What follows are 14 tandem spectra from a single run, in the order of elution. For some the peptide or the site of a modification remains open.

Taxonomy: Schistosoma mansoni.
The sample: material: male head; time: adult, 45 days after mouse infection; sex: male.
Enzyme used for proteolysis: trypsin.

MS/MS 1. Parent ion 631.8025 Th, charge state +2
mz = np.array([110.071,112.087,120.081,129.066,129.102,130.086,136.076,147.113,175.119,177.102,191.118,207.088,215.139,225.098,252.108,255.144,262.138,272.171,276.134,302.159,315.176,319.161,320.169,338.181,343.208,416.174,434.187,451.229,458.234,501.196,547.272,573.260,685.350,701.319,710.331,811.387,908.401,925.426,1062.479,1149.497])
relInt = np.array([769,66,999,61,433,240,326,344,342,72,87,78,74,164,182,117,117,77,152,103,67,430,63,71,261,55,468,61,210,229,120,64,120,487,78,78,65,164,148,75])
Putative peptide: LSHNTYLN(deam)GDK
Reliability: confident, 99%
Not ruled out: n/a
Fragment annotation:
* 110.07 = imm H
* 129.10 = y1-H2O
* 130.09 = y1-NH3
* 136.08 = imm Y
* 147.11 = y1
* 207.09 = int. SH-H2O
* 225.10 = int. SH
* 252.11 = int. HN
* 262.14 = y2
* 319.16 = y3
* 320.17 = b3-H2O
* 338.18 = b3
* 416.17 = y4-H2O
* 434.19 = y4
* 547.27 = y5
* 710.33 = y6
* 811.39 = y7
* 908.40 = y8-NH3
* 925.43 = y8
* 1062.48 = y9

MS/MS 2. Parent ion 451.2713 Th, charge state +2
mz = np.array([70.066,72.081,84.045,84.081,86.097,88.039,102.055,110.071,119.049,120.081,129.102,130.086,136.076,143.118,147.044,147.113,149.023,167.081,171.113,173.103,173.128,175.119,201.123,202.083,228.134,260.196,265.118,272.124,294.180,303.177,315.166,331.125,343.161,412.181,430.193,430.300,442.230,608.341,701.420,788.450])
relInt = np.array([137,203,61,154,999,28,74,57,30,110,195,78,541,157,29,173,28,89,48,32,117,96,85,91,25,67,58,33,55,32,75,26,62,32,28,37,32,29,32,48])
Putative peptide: LSN(deam)GVAVIK
Reliability: possible, 60%
Not ruled out: LSKSEPIK [unlikely, 20%]; another sequence or form [unlikely, 20%]
Fragment annotation (best match):
* 72.08 = imm V
* 84.08 = imm K-NH3
* 86.10 = imm L/I
* 129.10 = y1-H2O
* 130.09 = y1-NH3
* 143.12 = int. VA-CO
* 147.11 = y1
* 171.11 = int. VA
* 173.13 = a2
* 201.12 = b2
* 228.13 = int. GVA
* 260.20 = y2
* 272.12 = int. N(deam)GV
* 343.16 = int. N(deam)GVA
* 430.30 = y4
* 701.42 = y7
* 788.45 = y8

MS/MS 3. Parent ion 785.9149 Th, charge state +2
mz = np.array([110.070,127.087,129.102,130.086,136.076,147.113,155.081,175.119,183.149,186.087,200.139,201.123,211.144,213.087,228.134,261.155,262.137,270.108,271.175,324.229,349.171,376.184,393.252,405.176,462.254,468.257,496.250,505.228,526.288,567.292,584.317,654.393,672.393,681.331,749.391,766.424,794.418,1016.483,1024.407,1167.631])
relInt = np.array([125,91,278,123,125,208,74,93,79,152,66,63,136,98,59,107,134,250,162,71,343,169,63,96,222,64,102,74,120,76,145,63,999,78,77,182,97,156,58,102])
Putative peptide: AGGLGQM(cam)NIPLLSDK
Reliability: unlikely, 35%
Not ruled out: another sequence or form [likely, 65%]
Fragment annotation:
* 129.10 = y1-H2O
* 130.09 = y1-NH3
* 147.11 = y1
* 186.09 = b3
* 228.13 = int. GGL
* 262.14 = y2
* 324.23 = int. IPL
* 349.17 = y3
* 462.25 = y4
* 526.29 = int. PLLSD
* 672.39 = y6

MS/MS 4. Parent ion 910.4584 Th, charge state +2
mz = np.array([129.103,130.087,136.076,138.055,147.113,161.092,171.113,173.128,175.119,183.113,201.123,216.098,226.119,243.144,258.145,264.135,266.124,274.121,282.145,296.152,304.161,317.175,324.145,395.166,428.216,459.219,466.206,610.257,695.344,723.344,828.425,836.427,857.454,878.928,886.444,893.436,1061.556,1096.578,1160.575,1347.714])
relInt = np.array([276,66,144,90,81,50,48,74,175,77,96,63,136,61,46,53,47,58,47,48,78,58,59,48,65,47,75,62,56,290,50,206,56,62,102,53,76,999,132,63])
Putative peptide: ISDTNKPIWM(ox)LAEER via the M+1 peak
Reliability: likely, 80%
Not ruled out: another sequence or form [unlikely, 20%]
Fragment annotation:
* 173.13 = a2
* 175.12 = y1
* 183.11 = b2-H2O
* 201.12 = b2
* 304.16 = y2
* 886.44 = y7-CH4SO
* 1096.58 = y9-CH4SO
* 1160.58 = y9

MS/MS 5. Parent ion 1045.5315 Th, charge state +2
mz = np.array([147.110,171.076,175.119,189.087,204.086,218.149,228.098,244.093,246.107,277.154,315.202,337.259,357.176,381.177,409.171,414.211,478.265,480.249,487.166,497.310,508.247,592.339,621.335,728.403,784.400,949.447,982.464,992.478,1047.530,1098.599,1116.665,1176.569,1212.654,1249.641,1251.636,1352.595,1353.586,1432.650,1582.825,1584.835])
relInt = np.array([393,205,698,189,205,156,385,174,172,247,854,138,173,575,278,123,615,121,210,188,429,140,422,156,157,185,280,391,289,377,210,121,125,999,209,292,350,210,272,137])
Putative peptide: STGYVNEQILQEHIYPAK
Reliability: confident, 99%
Not ruled out: n/a
Fragment annotation:
* 147.11 = y1
* 171.08 = b2-H2O
* 189.09 = b2
* 218.15 = y2
* 228.10 = b3-H2O
* 244.09 = int. NE
* 246.11 = b3
* 277.15 = int. IY
* 315.20 = y3
* 381.18 = a4
* 409.17 = b4
* 414.21 = int. HIY
* 478.27 = y4
* 508.25 = b5
* 728.40 = y6
* 992.48 = b9
* 1098.60 = y9
* 1582.83 = y13

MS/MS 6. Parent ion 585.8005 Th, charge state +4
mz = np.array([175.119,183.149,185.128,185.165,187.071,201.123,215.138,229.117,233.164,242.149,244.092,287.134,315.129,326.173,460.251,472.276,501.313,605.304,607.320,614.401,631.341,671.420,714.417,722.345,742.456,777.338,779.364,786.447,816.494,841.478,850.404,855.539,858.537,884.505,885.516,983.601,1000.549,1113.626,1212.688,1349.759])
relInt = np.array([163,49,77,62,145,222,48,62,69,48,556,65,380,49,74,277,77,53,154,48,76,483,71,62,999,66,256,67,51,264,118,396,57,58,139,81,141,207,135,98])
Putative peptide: LASGC(cam)WDSIHVIDVVERPSAK via the M+1 peak
Reliability: probable, 90%
Not ruled out: n/a
Fragment annotation:
* 185.13 = b2
* 201.12 = y2-NH3
* 786.45 = y7
* 885.52 = y8
* 1000.55 = y9
* 1113.63 = y10
* 1212.69 = y11
* 1349.76 = y12

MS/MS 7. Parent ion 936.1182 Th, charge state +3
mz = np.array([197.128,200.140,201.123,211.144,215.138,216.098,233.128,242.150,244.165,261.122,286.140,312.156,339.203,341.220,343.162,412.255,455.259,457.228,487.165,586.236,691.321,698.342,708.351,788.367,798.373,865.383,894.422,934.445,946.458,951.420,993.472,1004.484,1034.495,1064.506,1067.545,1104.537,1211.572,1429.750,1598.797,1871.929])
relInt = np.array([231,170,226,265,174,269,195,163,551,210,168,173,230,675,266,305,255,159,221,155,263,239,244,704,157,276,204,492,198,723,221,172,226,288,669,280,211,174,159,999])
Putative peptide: M(ox)NVLHWHIVDDQSFPYVSETFPK via the M+1 peak
Reliability: possible, 45%
Not ruled out: another sequence or form [possible, 55%]
Fragment annotation:
* 244.17 = y2
* 691.32 = y6-NH3
* 708.35 = y6
* 934.45 = b7
* 1067.55 = y9
* 1871.93 = y16

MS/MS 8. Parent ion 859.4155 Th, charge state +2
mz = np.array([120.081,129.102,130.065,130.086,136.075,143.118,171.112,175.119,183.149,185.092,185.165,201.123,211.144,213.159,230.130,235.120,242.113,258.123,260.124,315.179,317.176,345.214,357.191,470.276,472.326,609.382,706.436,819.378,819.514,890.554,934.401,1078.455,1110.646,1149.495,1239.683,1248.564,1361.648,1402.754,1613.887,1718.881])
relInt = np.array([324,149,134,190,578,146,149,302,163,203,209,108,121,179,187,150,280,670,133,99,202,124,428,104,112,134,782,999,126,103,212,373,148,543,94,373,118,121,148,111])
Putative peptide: WAVLVAGSN(deam)GYFNYR
Reliability: confident, 99%
Not ruled out: n/a
Fragment annotation:
* 120.08 = imm F
* 136.08 = imm Y
* 143.12 = int. AV-CO
* 171.11 = int. AV
* 175.12 = y1
* 185.17 = int. VL-CO
* 213.16 = int. VL
* 230.13 = a2
* 258.12 = b2
* 357.19 = b3
* 470.28 = b4
* 819.38 = y6
* 934.40 = y7
* 1078.46 = y9
* 1149.50 = y10
* 1248.56 = y11
* 1361.65 = y12

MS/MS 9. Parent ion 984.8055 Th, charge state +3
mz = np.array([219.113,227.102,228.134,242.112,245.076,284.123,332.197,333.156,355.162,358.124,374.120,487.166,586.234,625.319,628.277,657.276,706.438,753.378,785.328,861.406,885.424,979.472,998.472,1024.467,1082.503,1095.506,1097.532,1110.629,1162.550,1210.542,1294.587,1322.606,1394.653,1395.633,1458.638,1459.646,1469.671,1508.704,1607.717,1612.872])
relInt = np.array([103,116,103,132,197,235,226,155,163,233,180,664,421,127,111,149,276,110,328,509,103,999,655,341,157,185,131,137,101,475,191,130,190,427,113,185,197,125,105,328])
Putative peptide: AIFANIDQQSGTVHFLDDPEQYDSIK via the M+1 peak
Reliability: possible, 50%
Not ruled out: AIFAN(deam)IDQQSGTVHFLDDPEQYDSIK [unlikely, 5%]; another sequence or form [possible, 45%]
Fragment annotation (best match):
* 332.20 = b3
* 333.16 = int. FAN
* 355.16 = int. PEQ
* 625.32 = y5
* 753.38 = y6
* 979.47 = y8
* 1095.51 = y19-NH3++
* 1294.59 = b23-NH3++
* 1322.61 = y11
* 1469.67 = y12

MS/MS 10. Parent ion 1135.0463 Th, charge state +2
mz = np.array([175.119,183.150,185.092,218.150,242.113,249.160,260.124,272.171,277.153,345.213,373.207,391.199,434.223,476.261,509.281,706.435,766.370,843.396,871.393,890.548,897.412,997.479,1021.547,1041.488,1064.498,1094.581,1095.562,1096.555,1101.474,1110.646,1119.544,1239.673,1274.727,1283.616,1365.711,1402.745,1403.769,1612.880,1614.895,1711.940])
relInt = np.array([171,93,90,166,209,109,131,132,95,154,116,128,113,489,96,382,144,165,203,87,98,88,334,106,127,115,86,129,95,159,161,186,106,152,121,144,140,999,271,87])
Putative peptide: IYNIDDHIGMVVMGFQTDAK via the M+2 peak
Reliability: confident, 99%
Not ruled out: n/a
Fragment annotation:
* 218.15 = y2
* 249.16 = a2
* 277.15 = b2
* 391.20 = b3
* 434.22 = y4
* 766.37 = y7
* 843.40 = a7
* 871.39 = b7
* 897.41 = y8
* 1041.49 = b9
* 1095.56 = y10
* 1283.62 = y12

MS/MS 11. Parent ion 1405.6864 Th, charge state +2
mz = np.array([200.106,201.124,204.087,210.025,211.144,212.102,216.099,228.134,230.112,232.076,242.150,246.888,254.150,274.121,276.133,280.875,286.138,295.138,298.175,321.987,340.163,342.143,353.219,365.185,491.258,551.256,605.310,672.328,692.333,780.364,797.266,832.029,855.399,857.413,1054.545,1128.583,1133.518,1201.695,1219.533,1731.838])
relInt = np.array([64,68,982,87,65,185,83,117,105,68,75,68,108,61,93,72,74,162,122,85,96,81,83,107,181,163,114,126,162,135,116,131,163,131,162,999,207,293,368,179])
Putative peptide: GAQTTLYTVLSDNLISGGYYSNC(cam)ALK via the M+1 peak
Reliability: possible, 45%
Not ruled out: GAQTTLYTVLSDN(deam)LISGGYYSNC(cam)ALK [unlikely, 10%]; another sequence or form [possible, 45%]
Fragment annotation (best match):
* 340.16 = b4-H2O
* 491.26 = y4
* 605.31 = y5
* 692.33 = y6
* 780.36 = y14++
* 855.40 = y7
* 1219.53 = y11

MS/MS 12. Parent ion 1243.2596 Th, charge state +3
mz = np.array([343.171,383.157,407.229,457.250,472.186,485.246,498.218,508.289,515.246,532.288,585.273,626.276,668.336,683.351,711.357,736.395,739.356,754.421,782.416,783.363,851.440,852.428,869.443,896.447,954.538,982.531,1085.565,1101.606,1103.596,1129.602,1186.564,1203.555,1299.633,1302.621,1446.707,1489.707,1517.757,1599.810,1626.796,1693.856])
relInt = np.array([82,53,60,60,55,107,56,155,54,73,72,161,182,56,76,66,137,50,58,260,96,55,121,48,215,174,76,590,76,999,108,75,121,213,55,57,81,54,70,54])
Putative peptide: EVGDLNTC(cam)NLVTDAQGHSQGIAFLTYADIDGIYR via the M+1 peak
Reliability: unlikely, 35%
Not ruled out: EVGDLN(deam)TC(cam)NLVTDAQGHSQGIAFLTYADIDGIYR [unlikely, 10%]; EVGDLNTC(cam)N(deam)LVTDAQGHSQGIAFLTYADIDGIYR [unlikely, 10%]; another sequence or form [possible, 45%]
Fragment annotation (best match):
* 383.16 = b4-H2O
* 508.29 = y4
* 585.27 = y10-NH3++
* 736.40 = y6
* 851.44 = y7
* 1186.56 = y10
* 1299.63 = y11
* 1446.71 = y12
* 1517.76 = y13

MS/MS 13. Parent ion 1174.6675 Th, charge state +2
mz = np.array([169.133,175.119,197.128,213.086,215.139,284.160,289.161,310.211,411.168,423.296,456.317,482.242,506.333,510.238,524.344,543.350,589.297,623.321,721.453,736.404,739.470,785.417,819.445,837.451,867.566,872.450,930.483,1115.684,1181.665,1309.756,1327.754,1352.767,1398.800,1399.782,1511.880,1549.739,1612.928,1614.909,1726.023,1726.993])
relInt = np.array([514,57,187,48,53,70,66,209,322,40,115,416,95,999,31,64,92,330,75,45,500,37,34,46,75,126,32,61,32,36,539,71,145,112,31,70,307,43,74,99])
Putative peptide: C(pyrocam)GLPVLITLAPDTFKPVSPVIK
Reliability: likely, 70%
Not ruled out: another sequence or form [unlikely, 30%]
Fragment annotation:
* 169.13 = int. PV-CO
* 197.13 = int. PV
* 213.09 = int. PD
* 215.14 = int. IT
* 284.16 = int. PVS
* 310.21 = int. LPV
* 411.17 = b4
* 423.30 = int. LPVL
* 456.32 = y4
* 482.24 = a5
* 510.24 = b5
* 524.34 = int. PVLIT
* 543.35 = y5
* 589.30 = int. PDTFK
* 623.32 = b6
* 721.45 = y7-H2O
* 736.40 = b7
* 739.47 = y7
* 819.45 = b8-H2O
* 837.45 = b8
* 867.57 = y8
* 1115.68 = y10
* 1309.76 = y12-H2O
* 1327.75 = y12
* 1398.80 = y13
* 1511.88 = y14
* 1612.93 = y15
* 1726.02 = y16

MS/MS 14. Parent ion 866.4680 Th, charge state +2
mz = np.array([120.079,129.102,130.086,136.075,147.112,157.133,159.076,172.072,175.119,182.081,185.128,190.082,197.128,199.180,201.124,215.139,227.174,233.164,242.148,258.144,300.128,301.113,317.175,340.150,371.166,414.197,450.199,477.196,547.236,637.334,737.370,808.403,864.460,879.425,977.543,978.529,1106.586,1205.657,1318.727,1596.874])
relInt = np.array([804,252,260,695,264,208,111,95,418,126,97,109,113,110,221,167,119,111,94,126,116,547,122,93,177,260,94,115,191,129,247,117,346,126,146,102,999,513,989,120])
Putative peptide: N(deam)GQILVELINAVYER
Reliability: possible, 60%
Not ruled out: NGQ(deam)ILVELINAVYER [possible, 40%]
Fragment annotation (best match):
* 136.08 = imm Y
* 175.12 = y1
* 199.18 = int. IL-CO
* 227.17 = int. IL
* 242.15 = int. QI
* 301.11 = b3
* 414.20 = b4
* 450.20 = y3-NH3
* 637.33 = y5
* 737.37 = b7-H2O
* 864.46 = y7
* 977.54 = y8
* 1106.59 = y9
* 1205.66 = y10
* 1318.73 = y11